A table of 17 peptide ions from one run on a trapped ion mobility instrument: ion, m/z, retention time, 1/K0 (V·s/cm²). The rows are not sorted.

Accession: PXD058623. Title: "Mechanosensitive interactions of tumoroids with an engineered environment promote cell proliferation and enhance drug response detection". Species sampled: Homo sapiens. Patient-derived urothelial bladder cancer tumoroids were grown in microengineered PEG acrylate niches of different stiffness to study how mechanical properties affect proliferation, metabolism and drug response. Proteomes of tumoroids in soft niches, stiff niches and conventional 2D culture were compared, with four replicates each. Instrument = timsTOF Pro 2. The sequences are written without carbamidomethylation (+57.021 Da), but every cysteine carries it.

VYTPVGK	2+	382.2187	10.2	0.756
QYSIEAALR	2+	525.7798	24.6	0.838
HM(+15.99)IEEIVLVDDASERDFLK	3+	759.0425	32.3	0.998
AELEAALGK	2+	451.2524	17.5	0.772
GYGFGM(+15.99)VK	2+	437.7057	16.8	0.769
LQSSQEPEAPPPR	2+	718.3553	10.0	0.909
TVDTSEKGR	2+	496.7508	9.2	0.823
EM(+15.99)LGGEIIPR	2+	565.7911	23.4	0.857
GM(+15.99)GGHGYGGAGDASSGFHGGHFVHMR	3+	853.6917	13.7	1.000
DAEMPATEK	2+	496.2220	8.8	0.778
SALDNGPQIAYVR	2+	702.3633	23.9	0.956
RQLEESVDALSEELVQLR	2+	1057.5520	37.4	1.197
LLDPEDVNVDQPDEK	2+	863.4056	23.9	1.036
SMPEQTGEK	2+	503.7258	5.9	0.767
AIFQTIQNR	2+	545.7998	21.1	0.850
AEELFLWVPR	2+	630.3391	40.1	0.905
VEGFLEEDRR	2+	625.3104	16.2	0.902